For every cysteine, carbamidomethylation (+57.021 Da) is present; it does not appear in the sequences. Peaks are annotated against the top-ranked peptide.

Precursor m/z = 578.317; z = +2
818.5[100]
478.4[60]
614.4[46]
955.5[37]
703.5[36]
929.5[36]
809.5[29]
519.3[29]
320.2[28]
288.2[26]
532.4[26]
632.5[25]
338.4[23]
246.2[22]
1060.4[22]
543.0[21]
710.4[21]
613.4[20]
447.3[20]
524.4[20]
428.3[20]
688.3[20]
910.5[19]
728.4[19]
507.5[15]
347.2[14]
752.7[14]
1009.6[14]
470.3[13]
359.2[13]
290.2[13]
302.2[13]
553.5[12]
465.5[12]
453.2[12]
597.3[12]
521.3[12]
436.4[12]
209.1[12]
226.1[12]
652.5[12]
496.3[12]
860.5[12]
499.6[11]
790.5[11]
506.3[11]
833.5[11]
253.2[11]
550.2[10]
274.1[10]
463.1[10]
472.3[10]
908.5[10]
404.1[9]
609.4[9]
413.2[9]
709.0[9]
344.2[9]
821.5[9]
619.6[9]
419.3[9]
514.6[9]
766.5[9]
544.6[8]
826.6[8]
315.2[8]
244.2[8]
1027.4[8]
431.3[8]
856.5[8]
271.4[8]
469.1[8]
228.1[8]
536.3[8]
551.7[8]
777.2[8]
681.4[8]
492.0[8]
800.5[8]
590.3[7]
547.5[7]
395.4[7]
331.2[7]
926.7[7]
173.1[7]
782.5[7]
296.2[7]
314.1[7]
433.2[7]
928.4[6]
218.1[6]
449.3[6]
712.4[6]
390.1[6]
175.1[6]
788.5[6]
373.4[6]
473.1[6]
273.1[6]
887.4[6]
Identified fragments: [(173.1, "a2+"), (246.2, "y2+"), (320.2, "b3-H2O+"), (338.4, "b3+"), (359.2, "y3+"), (453.2, "b4+"), (478.4, "y8++"), (506.3, "b5-H2O+"), (519.3, "y4+"), (524.4, "b5+"), (632.5, "y5+"), (703.5, "y6+"), (800.5, "y7-H2O+"), (818.5, "y7+"), (910.5, "b8+"), (955.5, "y8+"), (1009.6, "b9+")]
Candidate peptides: {"SLHDAICIVK": 0.99}
PTMs: only the fixed ones
Molecular formula: C50H86N14O15S
Explained intensity: 33%
Bonds covered: 8 of 9
Protein: T-complex protein 1 subunit eta (CGC20_14800, A0A3Q8IFF2)
Protein positions: 386-395

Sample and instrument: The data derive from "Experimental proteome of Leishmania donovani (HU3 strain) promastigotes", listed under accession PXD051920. Origin (species): Leishmania donovani. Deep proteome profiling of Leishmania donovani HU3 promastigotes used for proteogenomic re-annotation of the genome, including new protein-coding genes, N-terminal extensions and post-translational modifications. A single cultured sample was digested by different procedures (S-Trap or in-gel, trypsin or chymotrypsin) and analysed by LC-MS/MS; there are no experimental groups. Digestion enzyme: trypsin. Run on LTQ Orbitrap Velos. Expect fragment mass errors of up to 0.5 m/z.